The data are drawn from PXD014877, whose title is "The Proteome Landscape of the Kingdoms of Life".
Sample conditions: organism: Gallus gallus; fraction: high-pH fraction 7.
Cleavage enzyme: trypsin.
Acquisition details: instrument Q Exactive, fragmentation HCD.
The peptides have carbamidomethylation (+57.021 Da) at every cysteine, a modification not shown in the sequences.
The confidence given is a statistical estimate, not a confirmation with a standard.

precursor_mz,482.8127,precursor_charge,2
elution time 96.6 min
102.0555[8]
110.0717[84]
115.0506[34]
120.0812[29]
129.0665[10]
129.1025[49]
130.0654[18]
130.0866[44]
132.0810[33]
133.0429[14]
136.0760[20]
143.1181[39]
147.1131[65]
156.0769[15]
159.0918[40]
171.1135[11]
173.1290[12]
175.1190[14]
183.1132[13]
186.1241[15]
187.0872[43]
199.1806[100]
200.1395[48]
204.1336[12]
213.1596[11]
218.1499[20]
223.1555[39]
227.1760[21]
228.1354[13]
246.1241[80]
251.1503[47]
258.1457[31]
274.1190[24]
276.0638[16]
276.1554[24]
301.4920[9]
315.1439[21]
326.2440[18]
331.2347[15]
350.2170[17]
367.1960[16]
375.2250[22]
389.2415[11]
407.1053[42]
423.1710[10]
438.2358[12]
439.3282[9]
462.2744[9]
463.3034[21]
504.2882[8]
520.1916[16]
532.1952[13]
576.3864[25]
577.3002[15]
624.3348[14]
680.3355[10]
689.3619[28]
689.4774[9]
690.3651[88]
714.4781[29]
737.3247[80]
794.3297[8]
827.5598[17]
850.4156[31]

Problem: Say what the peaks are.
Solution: E immonium (102.0555); H immonium (110.0717); y1-H2O (129.1025); y1-NH3 (130.0866); y1 (147.1131); a2 (223.1555); b2 (251.1503); y2-H2O (258.1457); y2 (276.1554); int LVI (326.2440); b3 (350.2170); y3 (389.2415); int LVII (439.3282); b4 (463.3034); b5 (576.3864); b6 (689.4774); y6 (714.4781); y7 (827.5598)

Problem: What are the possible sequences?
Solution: HLVIILEK (confidence 95%)